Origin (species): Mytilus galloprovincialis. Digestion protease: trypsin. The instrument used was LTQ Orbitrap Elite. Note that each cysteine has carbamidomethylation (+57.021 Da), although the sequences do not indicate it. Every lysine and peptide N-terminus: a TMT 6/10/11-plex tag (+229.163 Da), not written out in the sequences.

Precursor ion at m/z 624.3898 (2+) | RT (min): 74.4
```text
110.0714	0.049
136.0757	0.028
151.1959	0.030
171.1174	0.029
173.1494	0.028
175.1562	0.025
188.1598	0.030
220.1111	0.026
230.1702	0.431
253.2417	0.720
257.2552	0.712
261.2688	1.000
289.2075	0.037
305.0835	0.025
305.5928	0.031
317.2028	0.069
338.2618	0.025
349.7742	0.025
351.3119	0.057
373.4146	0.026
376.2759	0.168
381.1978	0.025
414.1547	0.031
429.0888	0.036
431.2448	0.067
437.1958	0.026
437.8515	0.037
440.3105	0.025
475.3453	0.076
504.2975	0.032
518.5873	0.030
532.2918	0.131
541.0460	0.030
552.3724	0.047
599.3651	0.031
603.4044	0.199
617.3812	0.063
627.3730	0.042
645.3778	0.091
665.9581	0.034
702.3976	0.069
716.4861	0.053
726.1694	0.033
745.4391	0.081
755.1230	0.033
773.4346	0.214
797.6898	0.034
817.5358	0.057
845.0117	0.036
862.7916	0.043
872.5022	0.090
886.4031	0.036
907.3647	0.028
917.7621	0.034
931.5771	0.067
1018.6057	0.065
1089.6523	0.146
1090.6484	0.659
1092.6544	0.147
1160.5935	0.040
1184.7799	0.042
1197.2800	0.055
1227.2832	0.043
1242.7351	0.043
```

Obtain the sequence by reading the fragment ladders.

The precursor appears at m/z 624.3898 with charge 2+; its neutral mass is 1246.765 Da.

The y series goes from the C-terminus, and its starting value is water plus a proton (19.018):
y1 376.2759: +357.2581 = K(+229.16)
y2 475.3453: +99.0694 = V
y? 603.4044: +128.0591 = a gap (could be Q, or A + G, in either order)
y? 716.4861: +113.0817 = L/I
y? 817.5358: +101.0497 = T
y? 931.5771: +114.0413 = N
From the last y ion to the whole peptide (MH+): 316.20 = S with the terminal +229.16

b ladder (N-terminus first), start = proton (1.007):
b1 317.2028: +316.1955 = S with the terminal +229.16
b2 431.2448: +114.0420 = N
b3 532.2918: +101.0470 = T
b4 645.3778: +113.0860 = L/I
b5 702.3976: +57.0198 = G
b6 773.4346: +71.0370 = A
b7 872.5022: +99.0676 = V
Taking water and the last b ion from MH+ leaves 357.26 = K(+229.16)

SNTLGAVK matches; calculated mass 1246.765 Da. The masses do not tell L from I, so that choice is not read from the ladders.

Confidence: 99%
Matched peaks: 230.17 (whole tag), 289.21 (a1), 317.20 (b1), 376.28 (y1), 431.24 (b2), 475.35 (y2), 504.30 (a3), 532.29 (b3), 603.40 (y4), 617.38 (a4), 627.37 (b4-H2O), 645.38 (b4), 702.40 (b5), 716.49 (y5), 745.44 (a6), 773.43 (b6), 817.54 (y6), 872.50 (b7), 931.58 (y7)